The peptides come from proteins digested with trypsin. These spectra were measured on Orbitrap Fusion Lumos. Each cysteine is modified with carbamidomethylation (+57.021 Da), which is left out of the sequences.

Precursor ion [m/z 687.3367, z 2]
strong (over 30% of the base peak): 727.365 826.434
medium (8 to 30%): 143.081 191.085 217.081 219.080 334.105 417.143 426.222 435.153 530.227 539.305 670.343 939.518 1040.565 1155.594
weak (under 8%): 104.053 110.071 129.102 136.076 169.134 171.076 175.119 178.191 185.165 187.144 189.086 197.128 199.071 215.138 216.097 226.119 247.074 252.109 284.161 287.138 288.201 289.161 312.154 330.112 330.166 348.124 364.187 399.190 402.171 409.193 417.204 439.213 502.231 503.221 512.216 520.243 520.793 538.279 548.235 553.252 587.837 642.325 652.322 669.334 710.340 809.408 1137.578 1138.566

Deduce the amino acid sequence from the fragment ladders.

For the precursor at m/z 687.3367 in charge state 2+, the neutral mass is 1372.659 Da.

Take water plus a proton (19.018) as the start and read the y series from the C-terminus:
y1 175.119: +156.101 = R
y2 289.161: +114.042 = N
y3 426.222: +137.061 = H
y4 539.305: +113.083 = L/I
y5 670.343: +131.038 = M
y6 727.365: +57.022 = G
y7 826.434: +99.069 = V
y8 939.518: +113.084 = L/I
y9 1040.565: +101.047 = T
y10 1155.594: +115.029 = D
MH+ - last y ion: 218.07 = a gap that could be A + M(+15.99), or M + S

b series (read from the N-terminus; start 1.007, a proton):
b2 219.080: +218.073 = a gap that could be A + M(+15.99), or M + S
b3 334.105: +115.025 = D
b4 435.153: +101.048 = T
b5 548.235: +113.082 = L/I

The steps fix <218.073>DTLVGMLHNR, where a mass stands for residues that they leave open. I and L are not distinguished.

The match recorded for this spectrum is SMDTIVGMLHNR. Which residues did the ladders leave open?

SM accounts for the 218.073 gap (calc. 218.073).
The peptide's calculated mass is 1372.659 Da.

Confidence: secure, 99%
Assigned peaks:
104.053 → imm. M
110.071 → imm. H
175.119 → y1+
187.144 → internal TI-CO
189.086 → internal DT-CO
191.085 → a2+
197.128 → internal TI-H2O
199.071 → internal DT-H2O
215.138 → internal TI
217.081 → internal DT
219.080 → b2+
247.074 → internal MD
252.109 → internal HN
289.161 → y2+
312.154 → internal DTI-H2O
330.112 → internal MDT-H2O
330.166 → internal DTI
334.105 → b3+
348.124 → internal MDT
364.187 → y6++
409.193 → y3-NH3+
417.143 → b4-H2O+
426.222 → y3+
435.153 → b4+
439.213 → internal GMLH
520.243 → a5+
530.227 → b5-H2O+
539.305 → y4+
548.235 → b5+
670.343 → y5+
710.340 → y6-NH3+
727.365 → y6+
809.408 → y7-NH3+
826.434 → y7+
939.518 → y8+
1040.565 → y9+
1137.578 → y10-H2O+
1138.566 → y10-NH3+
1155.594 → y10+